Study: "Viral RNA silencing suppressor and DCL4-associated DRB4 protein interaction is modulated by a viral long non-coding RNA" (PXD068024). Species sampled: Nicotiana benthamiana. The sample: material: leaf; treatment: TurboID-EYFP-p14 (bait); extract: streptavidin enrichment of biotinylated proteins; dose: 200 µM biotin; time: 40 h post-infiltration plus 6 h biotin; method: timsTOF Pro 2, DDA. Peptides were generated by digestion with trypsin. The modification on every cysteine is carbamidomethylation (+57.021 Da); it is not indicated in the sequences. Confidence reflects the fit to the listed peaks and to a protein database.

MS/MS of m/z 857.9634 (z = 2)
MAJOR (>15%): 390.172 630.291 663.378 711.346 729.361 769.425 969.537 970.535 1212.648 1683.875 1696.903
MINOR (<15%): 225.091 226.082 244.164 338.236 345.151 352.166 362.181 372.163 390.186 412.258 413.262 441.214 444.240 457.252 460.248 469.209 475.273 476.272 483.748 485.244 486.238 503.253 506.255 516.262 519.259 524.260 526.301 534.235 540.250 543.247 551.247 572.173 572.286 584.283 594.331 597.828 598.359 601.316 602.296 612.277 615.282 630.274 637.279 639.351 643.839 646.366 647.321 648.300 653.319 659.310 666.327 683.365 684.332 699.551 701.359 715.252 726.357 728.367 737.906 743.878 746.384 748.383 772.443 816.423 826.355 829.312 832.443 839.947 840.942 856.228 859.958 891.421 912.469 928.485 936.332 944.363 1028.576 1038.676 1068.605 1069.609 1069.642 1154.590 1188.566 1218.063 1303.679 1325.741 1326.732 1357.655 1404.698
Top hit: QNFIGSVLSGGGSVPAPK, good, 90%
PTMs: none; Matched intensity: 37%; Observed mass: 1713.912 Da
Identified fragments: 226.082 b2-NH3 | 244.164 y2 | 362.181 a3 | 372.163 b3-H2O | 390.172 b3 | 412.258 y4 | 476.272 y11-H2O^2+ | 485.244 b4-H2O | 486.238 b4-NH3 | 503.253 b4 | 526.301 y12-NH3^2+ | 543.247 b5-NH3 | 597.828 y14-H2O^2+ | 598.359 y6 | 630.291 b6-NH3 | 647.321 b6 | 663.378 y15^2+ | 728.367 b7-H2O | 729.361 b7-NH3 | 746.384 b7 | 769.425 y9 | 928.485 b9-H2O | 969.537 y11 | 970.535 y11 M+1 | 1068.605 y12 | 1069.609 y12 M+1 | 1212.648 y14 | 1303.679 b14 | 1325.741 y15